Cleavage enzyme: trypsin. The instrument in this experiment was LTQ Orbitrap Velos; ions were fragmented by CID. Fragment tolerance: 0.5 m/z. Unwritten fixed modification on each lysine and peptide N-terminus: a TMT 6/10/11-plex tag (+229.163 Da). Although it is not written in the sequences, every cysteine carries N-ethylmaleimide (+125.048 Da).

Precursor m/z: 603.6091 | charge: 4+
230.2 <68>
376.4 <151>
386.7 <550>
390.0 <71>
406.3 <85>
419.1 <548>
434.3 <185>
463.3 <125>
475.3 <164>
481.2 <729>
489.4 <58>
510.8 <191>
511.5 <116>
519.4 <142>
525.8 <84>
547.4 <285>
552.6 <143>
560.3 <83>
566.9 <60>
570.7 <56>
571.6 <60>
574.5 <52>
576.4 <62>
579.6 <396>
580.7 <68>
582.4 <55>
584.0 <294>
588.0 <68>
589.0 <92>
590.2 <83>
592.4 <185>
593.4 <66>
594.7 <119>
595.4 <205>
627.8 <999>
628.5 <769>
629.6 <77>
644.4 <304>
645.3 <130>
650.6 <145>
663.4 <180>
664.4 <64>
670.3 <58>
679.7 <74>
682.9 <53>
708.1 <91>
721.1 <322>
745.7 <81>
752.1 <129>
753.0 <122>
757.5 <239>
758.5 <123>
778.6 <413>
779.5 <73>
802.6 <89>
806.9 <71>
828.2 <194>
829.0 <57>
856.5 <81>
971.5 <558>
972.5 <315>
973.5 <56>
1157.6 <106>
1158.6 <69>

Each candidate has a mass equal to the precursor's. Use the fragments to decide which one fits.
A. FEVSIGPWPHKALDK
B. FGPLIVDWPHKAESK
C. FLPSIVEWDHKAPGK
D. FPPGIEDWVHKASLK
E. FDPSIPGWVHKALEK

Candidate B, FGPLIVDWPHKAESK. Matched b and y fragment ions: 3 for A, 25 for B, 4 for C, 8 for D and 7 for E.

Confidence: 0.99
Peak labels: {"376.4": "y1", "406.3": "a2", "419.1": "y7^3", "434.3": "b2", "463.3": "y2", "481.2": "y8^3", "510.8": "y5^2", "519.4": "y9^3", "552.6": "y10^3", "579.6": "b8^2", "592.4": "y3", "593.4": "y3 iso1", "627.8": "b9^2 or y7^2", "644.4": "b4", "650.6": "b13^3", "663.4": "y4", "664.4": "y4 iso1", "721.1": "y8^2", "757.5": "b5", "758.5": "b5 iso1", "778.6": "y9^2", "828.2": "y10^2", "856.5": "b6", "971.5": "b7", "972.5": "b7 iso1", "1157.6": "b8 or y6"}